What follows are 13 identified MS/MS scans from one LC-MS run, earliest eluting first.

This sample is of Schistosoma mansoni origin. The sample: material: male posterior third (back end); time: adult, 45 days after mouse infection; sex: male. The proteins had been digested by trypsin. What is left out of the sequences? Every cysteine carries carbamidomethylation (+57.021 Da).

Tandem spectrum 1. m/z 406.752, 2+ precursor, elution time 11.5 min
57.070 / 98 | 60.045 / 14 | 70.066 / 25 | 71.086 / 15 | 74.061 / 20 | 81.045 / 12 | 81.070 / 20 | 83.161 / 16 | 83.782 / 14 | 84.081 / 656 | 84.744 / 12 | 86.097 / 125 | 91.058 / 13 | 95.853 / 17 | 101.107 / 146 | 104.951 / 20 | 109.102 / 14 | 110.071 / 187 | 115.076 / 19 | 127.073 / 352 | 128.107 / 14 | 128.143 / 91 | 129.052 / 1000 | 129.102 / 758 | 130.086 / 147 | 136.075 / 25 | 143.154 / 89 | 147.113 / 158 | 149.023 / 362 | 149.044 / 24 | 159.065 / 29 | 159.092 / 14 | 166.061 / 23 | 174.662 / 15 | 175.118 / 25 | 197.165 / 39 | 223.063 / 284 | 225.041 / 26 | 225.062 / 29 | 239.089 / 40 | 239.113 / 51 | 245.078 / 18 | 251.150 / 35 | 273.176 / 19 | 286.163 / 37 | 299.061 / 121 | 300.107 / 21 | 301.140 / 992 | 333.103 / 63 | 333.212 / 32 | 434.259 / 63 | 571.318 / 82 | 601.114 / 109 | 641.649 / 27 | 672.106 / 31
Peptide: KIHTSVK
Confidence: 90%
Calculated monoisotopic mass: 811.4916 Da
Bond coverage: 4 of 6
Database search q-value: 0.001
Species: Schistosoma mansoni
Neutral mass: 811.489 Da
Annotated peaks: 129.102 (y1-H2O), 84.081 (imm(K-NH3)), 110.071 (imm(H)), 147.113 (y1), 130.086 (y1-NH3), 101.107 (a1), 86.097 (imm(L/I)), 571.318 (y5), 434.259 (y4), 286.163 (y5²⁺), 333.212 (y3), 74.061 (imm(T)), 60.045 (imm(S))

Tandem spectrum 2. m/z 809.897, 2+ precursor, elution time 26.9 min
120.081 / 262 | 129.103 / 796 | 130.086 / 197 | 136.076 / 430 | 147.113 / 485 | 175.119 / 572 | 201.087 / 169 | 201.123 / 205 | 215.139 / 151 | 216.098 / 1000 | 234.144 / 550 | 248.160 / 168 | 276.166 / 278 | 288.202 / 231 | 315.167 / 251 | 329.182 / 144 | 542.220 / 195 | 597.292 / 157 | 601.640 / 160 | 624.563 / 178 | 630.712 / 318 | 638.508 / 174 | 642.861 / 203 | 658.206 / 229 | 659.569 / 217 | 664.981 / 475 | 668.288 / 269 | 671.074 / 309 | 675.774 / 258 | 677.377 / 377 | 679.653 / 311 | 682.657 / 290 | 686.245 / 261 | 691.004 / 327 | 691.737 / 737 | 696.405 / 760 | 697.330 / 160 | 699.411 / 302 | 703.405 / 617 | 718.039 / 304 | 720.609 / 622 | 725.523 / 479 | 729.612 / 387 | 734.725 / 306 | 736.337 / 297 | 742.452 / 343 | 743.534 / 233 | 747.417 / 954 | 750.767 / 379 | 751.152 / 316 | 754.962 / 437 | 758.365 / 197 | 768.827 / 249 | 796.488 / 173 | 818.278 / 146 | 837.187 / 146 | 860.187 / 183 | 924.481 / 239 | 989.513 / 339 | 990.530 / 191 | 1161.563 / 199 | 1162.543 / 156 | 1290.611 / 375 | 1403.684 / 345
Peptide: SQLEGDARPGMTQTK
Confidence: 90%
Calculated monoisotopic mass: 1617.7781 Da
Bond coverage: 6 of 14
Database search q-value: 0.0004
Species: Schistosoma mansoni
Neutral mass: 1617.779 Da
Annotated peaks: 216.098 (b2), 129.103 (y1-H2O), 147.113 (y1), 1290.611 (y12), 1403.684 (y13), 989.513 (y9), 1161.563 (y11), 130.086 (y1-NH3), 248.160 (y2), 329.182 (b3)

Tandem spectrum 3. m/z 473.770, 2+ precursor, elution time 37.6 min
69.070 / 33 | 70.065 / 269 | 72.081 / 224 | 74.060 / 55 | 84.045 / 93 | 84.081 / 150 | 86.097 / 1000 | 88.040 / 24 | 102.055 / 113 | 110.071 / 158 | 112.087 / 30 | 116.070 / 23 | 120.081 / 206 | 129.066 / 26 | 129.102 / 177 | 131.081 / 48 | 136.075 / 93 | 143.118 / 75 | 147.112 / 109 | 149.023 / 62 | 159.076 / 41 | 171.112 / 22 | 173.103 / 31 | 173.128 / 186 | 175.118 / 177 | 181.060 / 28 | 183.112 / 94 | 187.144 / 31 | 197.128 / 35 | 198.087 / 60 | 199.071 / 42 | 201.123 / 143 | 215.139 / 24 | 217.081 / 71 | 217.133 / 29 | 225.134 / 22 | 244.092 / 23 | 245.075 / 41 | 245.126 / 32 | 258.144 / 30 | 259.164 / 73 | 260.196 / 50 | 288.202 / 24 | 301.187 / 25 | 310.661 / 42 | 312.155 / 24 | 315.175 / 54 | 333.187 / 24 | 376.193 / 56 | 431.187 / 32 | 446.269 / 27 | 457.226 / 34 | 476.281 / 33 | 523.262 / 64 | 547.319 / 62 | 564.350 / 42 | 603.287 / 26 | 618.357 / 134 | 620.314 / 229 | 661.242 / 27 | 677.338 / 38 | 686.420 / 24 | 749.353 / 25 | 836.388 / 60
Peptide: ASGIATLASR
Confidence: 99%
Calculated monoisotopic mass: 945.5243 Da
Bond coverage: 6 of 9
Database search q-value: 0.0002
Neutral mass: 945.525 Da
Annotated peaks: 86.097 (imm(L/I)), 175.118 (y1), 618.357 (y6), 547.319 (y5), 198.087 (b3-H2O), 74.060 (imm(T)), 315.175 (y3-H2O), 131.081 (a2), 159.076 (b2), 245.126 (y2-NH3), 112.087 (imm(R-NH3)), 258.144 (int(SGI)), 446.269 (y4), 333.187 (y3)

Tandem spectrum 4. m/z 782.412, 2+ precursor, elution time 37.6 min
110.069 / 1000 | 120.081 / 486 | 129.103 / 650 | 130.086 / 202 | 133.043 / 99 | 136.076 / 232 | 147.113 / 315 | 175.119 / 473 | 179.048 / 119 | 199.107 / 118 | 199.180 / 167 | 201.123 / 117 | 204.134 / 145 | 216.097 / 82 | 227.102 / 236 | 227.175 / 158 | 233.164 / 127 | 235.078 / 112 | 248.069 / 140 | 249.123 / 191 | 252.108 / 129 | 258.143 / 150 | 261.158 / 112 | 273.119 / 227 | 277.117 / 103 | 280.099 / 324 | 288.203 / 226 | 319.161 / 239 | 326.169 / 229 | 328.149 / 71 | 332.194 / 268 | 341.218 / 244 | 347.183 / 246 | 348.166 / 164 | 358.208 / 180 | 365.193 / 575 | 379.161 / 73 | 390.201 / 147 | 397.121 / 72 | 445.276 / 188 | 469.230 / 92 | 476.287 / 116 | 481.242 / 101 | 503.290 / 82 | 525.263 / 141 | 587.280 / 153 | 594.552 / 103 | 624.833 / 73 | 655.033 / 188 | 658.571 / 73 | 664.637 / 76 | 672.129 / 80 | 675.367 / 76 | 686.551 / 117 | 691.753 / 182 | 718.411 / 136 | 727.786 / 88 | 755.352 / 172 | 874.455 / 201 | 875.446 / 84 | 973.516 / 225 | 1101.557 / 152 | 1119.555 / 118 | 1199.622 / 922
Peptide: INHPEVAQTEIGQK
Confidence: 99%
Calculated monoisotopic mass: 1562.8053 Da
Bond coverage: 7 of 13
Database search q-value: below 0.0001
Species: Schistosoma mansoni
Neutral mass: 1562.809 Da
Annotated peaks: 110.069 (imm(H)), 1199.622 (y11), 129.103 (y1-H2O), 365.193 (b3), 147.113 (y1), 332.194 (y3), 347.183 (b3-H2O), 326.169 (int(PEV)), 973.516 (y9), 130.086 (y1-NH3), 874.455 (y8), 445.276 (y4), 348.166 (b3-NH3), 258.143 (y2-NH3), 525.263 (int(PEVAQ)), 1119.555 (b10), 675.367 (y6)

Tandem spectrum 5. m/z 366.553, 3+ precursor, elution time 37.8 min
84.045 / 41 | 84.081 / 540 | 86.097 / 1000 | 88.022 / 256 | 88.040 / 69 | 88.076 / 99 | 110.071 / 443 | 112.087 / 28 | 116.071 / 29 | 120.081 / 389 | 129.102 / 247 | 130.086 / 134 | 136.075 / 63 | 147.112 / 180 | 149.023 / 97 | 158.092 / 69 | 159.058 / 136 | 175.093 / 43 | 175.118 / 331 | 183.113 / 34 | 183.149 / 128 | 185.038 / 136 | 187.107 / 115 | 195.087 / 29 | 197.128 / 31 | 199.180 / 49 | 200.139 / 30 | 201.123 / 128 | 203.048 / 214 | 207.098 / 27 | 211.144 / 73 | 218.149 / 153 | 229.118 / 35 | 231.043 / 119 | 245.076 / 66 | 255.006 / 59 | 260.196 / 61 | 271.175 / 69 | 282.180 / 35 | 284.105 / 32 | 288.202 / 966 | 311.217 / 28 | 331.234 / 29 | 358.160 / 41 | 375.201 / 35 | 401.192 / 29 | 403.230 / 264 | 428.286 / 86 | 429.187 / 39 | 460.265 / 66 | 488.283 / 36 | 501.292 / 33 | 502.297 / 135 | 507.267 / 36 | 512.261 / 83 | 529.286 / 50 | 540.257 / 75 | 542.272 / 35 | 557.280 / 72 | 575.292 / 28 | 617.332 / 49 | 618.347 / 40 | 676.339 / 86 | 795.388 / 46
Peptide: KSGFHLPIAK
Confidence: 99%
Calculated monoisotopic mass: 1096.6393 Da
Bond coverage: 5 of 9
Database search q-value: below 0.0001
Neutral mass: 1096.637 Da
Annotated peaks: 86.097 (imm(L/I)), 84.081 (imm(K-NH3)), 110.071 (imm(H)), 120.081 (imm(F)), 129.102 (y1-H2O), 147.112 (y1), 218.149 (y2), 130.086 (y1-NH3), 201.123 (y2-NH3), 428.286 (y4), 540.257 (b5-NH3), 557.280 (b5), 529.286 (a5), 429.187 (int(SGFH)), 282.180 (int(PIA)), 200.139 (y2-H2O), 331.234 (y3)

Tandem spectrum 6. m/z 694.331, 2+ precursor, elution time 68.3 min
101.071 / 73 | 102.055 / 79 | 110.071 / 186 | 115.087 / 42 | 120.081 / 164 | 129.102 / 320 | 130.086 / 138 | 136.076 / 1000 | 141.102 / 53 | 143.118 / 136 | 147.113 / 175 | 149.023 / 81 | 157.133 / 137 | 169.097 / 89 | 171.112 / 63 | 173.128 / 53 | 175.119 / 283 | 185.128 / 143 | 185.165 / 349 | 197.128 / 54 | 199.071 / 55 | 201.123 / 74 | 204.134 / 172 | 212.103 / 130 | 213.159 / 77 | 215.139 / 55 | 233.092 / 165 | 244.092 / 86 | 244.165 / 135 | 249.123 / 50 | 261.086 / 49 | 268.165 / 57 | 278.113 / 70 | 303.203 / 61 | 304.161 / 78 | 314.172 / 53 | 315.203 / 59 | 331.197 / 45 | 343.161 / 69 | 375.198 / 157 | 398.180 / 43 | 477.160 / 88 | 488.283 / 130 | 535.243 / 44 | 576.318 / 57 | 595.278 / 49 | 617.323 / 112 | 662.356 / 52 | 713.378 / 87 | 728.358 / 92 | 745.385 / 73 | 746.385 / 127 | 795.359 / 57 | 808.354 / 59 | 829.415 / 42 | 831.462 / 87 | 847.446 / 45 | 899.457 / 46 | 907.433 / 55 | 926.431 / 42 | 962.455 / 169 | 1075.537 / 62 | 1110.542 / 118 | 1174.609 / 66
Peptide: YNPNWHCIVGK
Confidence: 99%
Calculated monoisotopic mass: 1386.6503 Da
Bond coverage: 7 of 10
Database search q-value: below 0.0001
Species: Schistosoma mansoni
Neutral mass: 1386.647 Da
Annotated peaks: 136.076 (imm(Y)), 129.102 (y1-H2O), 110.071 (imm(H)), 147.113 (y1), 204.134 (y2), 130.086 (y1-NH3), 1110.542 (y9), 713.378 (y6), 278.113 (b2), 303.203 (y3), 808.354 (int(PNWHCI)), 576.318 (y5), 261.086 (b2-NH3), 899.457 (y7), 535.243 (int(PNWH)), 398.180 (int(PNW))
Probably co-isolated: QSYDM(+15.99)QELAER (2+), giving 175.119 (y1), 304.161 (y2), 375.198 (y3), 488.283 (y4), 617.323 (y5), 745.385 (y6)

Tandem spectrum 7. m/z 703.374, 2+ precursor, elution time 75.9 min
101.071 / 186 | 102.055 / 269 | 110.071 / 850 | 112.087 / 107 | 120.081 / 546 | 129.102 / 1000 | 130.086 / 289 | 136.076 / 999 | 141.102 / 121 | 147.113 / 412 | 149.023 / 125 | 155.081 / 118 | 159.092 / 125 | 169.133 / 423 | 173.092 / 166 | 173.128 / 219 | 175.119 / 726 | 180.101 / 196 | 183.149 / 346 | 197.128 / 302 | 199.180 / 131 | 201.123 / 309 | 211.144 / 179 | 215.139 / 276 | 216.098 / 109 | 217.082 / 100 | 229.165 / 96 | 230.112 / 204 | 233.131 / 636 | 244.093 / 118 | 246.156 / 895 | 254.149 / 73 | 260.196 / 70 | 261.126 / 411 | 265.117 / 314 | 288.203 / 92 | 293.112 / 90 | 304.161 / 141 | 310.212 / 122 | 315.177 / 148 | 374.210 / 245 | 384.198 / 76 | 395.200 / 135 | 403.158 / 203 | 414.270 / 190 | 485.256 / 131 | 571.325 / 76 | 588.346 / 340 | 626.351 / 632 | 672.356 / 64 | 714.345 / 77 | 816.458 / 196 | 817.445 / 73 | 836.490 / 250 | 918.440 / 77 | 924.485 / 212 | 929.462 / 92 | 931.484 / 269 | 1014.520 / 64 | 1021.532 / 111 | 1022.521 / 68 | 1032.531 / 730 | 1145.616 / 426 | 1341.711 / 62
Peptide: M(+15.99)LLTDIDKVDAR
Confidence: 99%
Calculated monoisotopic mass: 1404.7283 Da
Bond coverage: 7 of 11
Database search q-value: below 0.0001
Species: Schistosoma mansoni
Neutral mass: 1404.733 Da
Annotated peaks: 246.156 (y2), 1032.531 (y9), 175.119 (y1), 233.131 (a2), 1145.616 (y10), 261.126 (b2), 588.346 (y5), 197.128 (b2-CH4SO), 931.484 (y8), 374.210 (b3), 816.458 (y7), 310.212 (b3-CH4SO), 112.087 (imm(R-NH3)), 929.462 (b8-NH3), 571.325 (y5-NH3), 1014.520 (y9-H2O)

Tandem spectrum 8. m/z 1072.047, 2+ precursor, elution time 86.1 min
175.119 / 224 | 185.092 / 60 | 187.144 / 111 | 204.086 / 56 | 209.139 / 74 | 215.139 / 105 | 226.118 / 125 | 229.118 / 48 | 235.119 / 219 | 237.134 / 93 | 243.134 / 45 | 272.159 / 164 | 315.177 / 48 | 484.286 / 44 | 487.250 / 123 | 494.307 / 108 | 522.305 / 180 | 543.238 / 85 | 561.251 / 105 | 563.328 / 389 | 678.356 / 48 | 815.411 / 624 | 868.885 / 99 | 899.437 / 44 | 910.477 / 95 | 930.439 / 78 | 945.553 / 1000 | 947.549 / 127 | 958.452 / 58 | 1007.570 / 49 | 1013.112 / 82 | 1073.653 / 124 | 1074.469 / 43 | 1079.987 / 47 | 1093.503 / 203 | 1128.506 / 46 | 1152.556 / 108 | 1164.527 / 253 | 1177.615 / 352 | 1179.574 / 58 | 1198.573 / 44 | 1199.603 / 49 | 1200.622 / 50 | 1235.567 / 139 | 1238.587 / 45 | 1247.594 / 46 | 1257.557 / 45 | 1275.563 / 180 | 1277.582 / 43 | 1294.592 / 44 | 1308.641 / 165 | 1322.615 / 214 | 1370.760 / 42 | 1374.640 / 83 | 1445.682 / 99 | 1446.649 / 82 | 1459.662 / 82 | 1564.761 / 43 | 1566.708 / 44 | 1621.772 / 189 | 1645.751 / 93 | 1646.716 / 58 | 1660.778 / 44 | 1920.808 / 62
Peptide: TIGIHPTCSETFTTLHVTK
Confidence: 90%
Calculated monoisotopic mass: 2142.0779 Da
Bond coverage: 5 of 18
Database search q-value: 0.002
Neutral mass: 2142.079 Da
Annotated peaks: 1621.772 (y14), 522.305 (b5), 272.159 (b3), 187.144 (a2), 494.307 (a5), 215.139 (b2), 1445.682 (b13), 484.286 (y4)

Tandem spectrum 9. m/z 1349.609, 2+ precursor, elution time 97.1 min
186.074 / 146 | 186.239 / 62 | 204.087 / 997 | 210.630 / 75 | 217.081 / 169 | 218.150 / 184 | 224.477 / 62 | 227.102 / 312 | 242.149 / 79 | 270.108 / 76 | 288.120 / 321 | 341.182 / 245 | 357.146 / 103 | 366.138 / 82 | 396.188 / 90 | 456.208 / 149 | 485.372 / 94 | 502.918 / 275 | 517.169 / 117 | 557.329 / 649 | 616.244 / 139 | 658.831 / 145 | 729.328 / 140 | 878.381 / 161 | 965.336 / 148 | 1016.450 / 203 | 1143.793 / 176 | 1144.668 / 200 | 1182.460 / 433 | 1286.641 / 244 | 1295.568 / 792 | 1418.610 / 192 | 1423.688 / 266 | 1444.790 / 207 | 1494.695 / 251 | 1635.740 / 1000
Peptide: SEACSVLNTTPDKPFCCSSPEIAK
Confidence: 90%
Calculated monoisotopic mass: 2697.2084 Da
Bond coverage: 7 of 23
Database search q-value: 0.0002
Species: Schistosoma mansoni
Neutral mass: 2697.203 Da
Annotated peaks: 1635.740 (y14), 1295.568 (y11), 557.329 (y5), 288.120 (b3), 227.102 (int(PE)), 1423.688 (y12), 341.182 (int(PDK)), 218.150 (y2), 217.081 (b2), 729.328 (b7-H2O), 616.244 (b6-H2O), 517.169 (b5-H2O), 270.108 (b3-H2O)

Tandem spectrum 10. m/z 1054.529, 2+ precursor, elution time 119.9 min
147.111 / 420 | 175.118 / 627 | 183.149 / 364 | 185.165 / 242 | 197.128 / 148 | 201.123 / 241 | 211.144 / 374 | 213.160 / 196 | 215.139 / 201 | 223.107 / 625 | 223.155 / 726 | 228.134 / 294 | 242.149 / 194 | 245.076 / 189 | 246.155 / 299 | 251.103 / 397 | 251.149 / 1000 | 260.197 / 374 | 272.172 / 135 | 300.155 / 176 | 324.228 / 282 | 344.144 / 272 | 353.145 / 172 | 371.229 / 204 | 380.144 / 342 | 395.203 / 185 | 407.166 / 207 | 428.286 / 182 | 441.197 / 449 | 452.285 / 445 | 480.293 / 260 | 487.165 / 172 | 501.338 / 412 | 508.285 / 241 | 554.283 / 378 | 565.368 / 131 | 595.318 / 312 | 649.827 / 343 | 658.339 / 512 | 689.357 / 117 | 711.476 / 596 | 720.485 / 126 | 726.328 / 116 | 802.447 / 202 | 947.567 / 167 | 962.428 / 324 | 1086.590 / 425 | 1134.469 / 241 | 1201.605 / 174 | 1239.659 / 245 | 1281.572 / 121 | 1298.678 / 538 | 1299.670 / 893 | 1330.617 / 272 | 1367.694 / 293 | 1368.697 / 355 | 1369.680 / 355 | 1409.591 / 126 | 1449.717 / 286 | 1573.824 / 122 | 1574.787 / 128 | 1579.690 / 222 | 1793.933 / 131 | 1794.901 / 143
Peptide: HLSGISPFSEQM(+15.99)AYANVLK
Confidence: 90%
Calculated monoisotopic mass: 2107.0408 Da
Bond coverage: 7 of 18
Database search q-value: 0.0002
Species: Schistosoma mansoni
Neutral mass: 2107.043 Da
Annotated peaks: 251.149 (b2), 223.155 (a2), 147.111 (y1), 260.197 (y2), 595.318 (b6), 1330.617 (b12), 480.293 (a5), 508.285 (b5), 395.203 (b4)

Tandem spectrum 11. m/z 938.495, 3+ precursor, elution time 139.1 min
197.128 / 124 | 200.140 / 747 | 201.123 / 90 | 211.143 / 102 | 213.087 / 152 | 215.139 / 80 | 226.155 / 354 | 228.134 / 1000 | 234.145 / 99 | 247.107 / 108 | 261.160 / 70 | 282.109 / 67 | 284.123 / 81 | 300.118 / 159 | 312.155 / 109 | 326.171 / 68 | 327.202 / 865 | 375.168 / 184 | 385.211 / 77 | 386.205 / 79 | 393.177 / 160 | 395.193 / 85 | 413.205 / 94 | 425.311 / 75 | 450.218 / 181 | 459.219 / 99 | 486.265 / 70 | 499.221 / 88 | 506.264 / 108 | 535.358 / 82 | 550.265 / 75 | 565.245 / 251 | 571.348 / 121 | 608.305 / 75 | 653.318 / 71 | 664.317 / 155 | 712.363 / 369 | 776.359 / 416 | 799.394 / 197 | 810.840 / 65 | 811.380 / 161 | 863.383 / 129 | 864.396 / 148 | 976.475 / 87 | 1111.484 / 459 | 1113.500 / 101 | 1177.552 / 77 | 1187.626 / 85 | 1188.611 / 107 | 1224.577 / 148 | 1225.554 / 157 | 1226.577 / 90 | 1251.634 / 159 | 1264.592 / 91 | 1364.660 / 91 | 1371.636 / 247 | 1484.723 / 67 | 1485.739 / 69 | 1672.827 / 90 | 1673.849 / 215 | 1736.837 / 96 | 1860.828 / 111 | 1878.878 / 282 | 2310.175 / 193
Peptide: NIVIPDSLPKPIVYSSNLSPEM(+15.99)QQK
Confidence: 90%
Calculated monoisotopic mass: 2812.4681 Da
Bond coverage: 9 of 24
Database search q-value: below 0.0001
Species: Schistosoma mansoni
Neutral mass: 2812.463 Da
Annotated peaks: 228.134 (b2), 327.202 (b3), 200.140 (a2), 776.359 (y6), 712.363 (y6-CH4SO), 799.394 (y7-CH4SO), 300.118 (int(PDS)), 863.383 (y7), 1736.837 (y15), 413.205 (int(IPDS)), 1264.592 (y11), 976.475 (y8), 535.358 (int(PKPIV)), 386.205 (y3-NH3), 1177.552 (y10), 550.265 (y4), 486.265 (y4-CH4SO), 326.171 (int(IPD)), 282.109 (int(PDS-H2O))

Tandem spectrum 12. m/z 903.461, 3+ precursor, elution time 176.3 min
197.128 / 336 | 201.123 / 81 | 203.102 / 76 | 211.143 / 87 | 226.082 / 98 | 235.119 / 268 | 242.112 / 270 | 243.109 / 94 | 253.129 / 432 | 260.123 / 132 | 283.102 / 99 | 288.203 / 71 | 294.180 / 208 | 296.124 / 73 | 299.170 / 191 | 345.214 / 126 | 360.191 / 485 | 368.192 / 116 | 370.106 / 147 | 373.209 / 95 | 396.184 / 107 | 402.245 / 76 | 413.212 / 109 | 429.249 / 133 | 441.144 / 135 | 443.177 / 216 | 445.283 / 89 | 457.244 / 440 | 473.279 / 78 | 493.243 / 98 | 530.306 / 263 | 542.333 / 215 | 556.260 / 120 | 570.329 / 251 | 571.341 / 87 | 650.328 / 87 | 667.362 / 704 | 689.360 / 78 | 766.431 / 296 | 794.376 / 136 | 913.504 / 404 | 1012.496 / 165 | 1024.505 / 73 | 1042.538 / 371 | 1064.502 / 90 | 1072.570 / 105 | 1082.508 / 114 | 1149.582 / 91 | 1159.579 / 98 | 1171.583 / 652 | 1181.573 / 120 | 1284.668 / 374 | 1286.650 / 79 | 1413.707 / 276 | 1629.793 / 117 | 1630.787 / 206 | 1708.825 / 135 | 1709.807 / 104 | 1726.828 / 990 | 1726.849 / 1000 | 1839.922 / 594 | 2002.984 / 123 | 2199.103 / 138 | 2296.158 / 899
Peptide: LGQNPPVYLPSEEIEEFVHQNIR
Confidence: 99%
Calculated monoisotopic mass: 2707.3606 Da
Bond coverage: 17 of 22
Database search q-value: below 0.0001
Neutral mass: 2707.361 Da
Annotated peaks: 1726.849 (y14), 2296.158 (y19), 667.362 (y5), 1171.583 (y9), 1839.922 (y15), 360.191 (int(PVY)), 457.244 (int(PPVY)), 913.504 (y7), 1284.668 (y10), 1042.538 (y8), 197.128 (int(PV)), 766.431 (y6), 1413.707 (y11), 530.306 (y4), 570.329 (int(PPVYL)), 443.177 (int(PSEE)), 294.180 (int(PPV)), 1630.787 (y13 iso1), 299.170 (b3), 2199.103 (y18), 1708.825 (y14-H2O), 2002.984 (y16), 556.260 (int(PSEEI)), 1629.793 (y13), 413.212 (b4), 396.184 (b4-NH3), 1709.807 (y14-NH3), 493.243 (b5-NH3), 243.109 (int(QN)), 1149.582 (b11-NH3), 211.143 (int(LP)), 689.360 (b7-NH3), 402.245 (y3), 288.203 (y2)

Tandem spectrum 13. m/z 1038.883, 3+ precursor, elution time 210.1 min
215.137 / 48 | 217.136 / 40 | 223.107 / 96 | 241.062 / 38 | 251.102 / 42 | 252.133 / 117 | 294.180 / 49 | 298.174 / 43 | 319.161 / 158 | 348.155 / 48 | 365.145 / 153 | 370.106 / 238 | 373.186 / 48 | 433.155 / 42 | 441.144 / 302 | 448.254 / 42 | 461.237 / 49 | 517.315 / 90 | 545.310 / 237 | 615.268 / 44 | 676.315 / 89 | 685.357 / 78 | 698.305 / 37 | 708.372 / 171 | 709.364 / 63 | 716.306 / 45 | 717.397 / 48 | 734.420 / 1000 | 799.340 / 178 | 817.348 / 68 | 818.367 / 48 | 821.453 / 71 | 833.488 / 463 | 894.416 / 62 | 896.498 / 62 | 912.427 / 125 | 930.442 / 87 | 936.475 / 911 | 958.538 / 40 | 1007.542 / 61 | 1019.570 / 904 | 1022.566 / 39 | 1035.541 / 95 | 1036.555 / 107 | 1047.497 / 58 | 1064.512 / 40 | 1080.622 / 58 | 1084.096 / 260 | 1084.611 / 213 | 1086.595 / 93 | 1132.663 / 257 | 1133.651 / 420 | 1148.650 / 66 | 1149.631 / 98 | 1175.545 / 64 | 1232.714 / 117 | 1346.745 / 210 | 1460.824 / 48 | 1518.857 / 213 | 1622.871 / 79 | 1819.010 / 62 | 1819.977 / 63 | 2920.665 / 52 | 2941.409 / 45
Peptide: TLTTDDSTLPPGPPVYLDVIWVPSYLVR
Confidence: 90%
Calculated monoisotopic mass: 3113.6325 Da
Bond coverage: 10 of 27
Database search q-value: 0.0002
Species: Schistosoma mansoni
Neutral mass: 3113.627 Da
Annotated peaks: 734.420 (y6), 1019.570 (y8), 833.488 (y7), 1084.096 (y19²⁺), 1132.663 (y9), 545.310 (int(PPGPPV)), 1346.745 (y11), 252.133 (int(PPG)), 930.442 (b9-H2O), 1622.871 (y13), 685.357 (int(PPVYLD)), 817.348 (b8-H2O), 1819.010 (y15), 461.237 (int(PSYL)), 294.180 (int(PPV)), 348.155 (int(PSY)), 215.137 (b2), 717.397 (y6-NH3), 716.306 (b7-H2O), 298.174 (b3-H2O), 448.254 (int(PGPPV)), 433.155 (int(TTDD)), 958.538 (y16²⁺)